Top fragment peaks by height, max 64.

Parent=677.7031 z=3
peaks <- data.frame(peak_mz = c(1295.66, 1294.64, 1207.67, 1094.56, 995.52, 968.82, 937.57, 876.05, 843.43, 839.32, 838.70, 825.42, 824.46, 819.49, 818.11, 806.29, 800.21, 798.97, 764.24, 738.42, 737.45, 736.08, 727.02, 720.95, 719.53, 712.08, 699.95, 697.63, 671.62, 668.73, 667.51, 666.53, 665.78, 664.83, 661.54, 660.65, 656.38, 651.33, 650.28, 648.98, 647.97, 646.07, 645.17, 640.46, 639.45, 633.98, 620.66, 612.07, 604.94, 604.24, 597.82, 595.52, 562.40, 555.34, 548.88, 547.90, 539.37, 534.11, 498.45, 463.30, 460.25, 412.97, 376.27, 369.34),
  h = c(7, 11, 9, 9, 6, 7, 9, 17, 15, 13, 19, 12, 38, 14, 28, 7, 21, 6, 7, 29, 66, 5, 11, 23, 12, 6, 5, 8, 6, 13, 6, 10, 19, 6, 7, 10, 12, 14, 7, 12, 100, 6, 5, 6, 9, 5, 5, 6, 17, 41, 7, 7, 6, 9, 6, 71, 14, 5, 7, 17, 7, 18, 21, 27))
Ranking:
* (tmt)-SQSWYNVLSPTYK(tmt) | firm, 99%
Modifications: a TMT 6/10/11-plex tag on the N-terminus and a TMT 6/10/11-plex tag on K13
Formula: C89[13C]8H145N19[15N]2O26
Share of listed intensity explained: 55%
Cleavages seen: 6 of 12
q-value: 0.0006
Protein match: Protein Aster-B (GRAMD1B, Q3KR37)
Taxon: Homo sapiens
Precursor neutral mass: 2030.087 Da
Residues whose order the peaks leave open: S1-N6, P10-T11
Identified fragments: y4++ 369.34, y1 376.27, y5++ 412.97, y6-H2O++ 460.25, b6++ 498.45, y2 539.37, b7++ 547.90, b8-H2O++ 595.52, b8++ 604.24, b9++ 647.97, y4-H2O 719.53, y4 737.45, y4 M+1 738.42, b12-H2O++ 819.49, y5 824.46, y5 M+1 825.42, y6 937.57, b6 995.52, b7 1094.56, b8 1207.67, b9 1294.64, b9 M+1 1295.66

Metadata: Material from Homo sapiens was analysed. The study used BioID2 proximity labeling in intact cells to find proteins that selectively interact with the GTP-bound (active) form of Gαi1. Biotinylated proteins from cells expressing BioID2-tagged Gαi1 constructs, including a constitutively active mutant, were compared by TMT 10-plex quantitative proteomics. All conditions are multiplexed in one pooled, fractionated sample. Proteins were proteolysed with trypsin. The fragmentation method was CID, and the measurements were made on Orbitrap Fusion. Expect fragment mass errors of up to 0.5 m/z.